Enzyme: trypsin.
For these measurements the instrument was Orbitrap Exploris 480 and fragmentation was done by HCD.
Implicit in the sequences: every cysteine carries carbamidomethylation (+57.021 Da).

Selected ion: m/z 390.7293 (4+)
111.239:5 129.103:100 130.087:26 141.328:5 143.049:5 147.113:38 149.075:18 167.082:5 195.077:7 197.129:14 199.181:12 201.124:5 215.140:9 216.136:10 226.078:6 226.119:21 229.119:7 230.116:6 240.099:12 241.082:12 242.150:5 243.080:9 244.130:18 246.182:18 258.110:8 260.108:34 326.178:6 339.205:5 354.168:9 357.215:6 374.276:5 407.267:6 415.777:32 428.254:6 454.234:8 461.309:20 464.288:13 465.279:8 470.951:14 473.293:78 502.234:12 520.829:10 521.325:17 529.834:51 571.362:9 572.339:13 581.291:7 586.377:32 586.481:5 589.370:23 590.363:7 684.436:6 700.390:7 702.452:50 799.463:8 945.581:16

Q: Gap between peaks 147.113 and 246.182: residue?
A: The residue matching the gap of 99.069 is valine (V), residue mass 99.068.

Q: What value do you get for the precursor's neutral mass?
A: Computed: 1558.888 Da. Method: (m/z − 1.00728) × 4.

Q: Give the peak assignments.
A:
147.113 → y1 +K
246.182 → y2 +V
374.276 → y3 +K
461.309 → y4 +S
589.370 → y5 +Q
197.129 → y5^3+
702.452 → y6 +L
415.777 → y7^2+ +K
945.581 → y8 +D
473.293 → y8^2+
529.834 → y9^2+ +I
586.377 → y10^2+ +L
260.108 → b2 +MQ
502.234 → b4 +EL
129.103 → y1-18
130.087 → y1-17
571.362 → y5-18
572.339 → y5-17
684.436 → y6-18
407.267 → y7-17^2+
464.288 → y8-18^2+
520.829 → y9-18^2+
521.325 → y9-17^2+
243.080 → b2-17
201.124 → int. ID-28
216.136 → int. SK
229.119 → int. ID
230.116 → int. QE-28
240.099 → int. QE-18
242.150 → int. LQ
244.130 → int. DK
258.110 → int. QE
357.215 → int. IDK

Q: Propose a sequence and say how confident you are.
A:
1) MQELIDKLQSKVK (very strong)

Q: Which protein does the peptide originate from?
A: Myosin heavy chain 7B (myh7b, G1KH46, Anolis carolinensis), residues 1874 to 1886 (not unique: other genes encoding it, 1).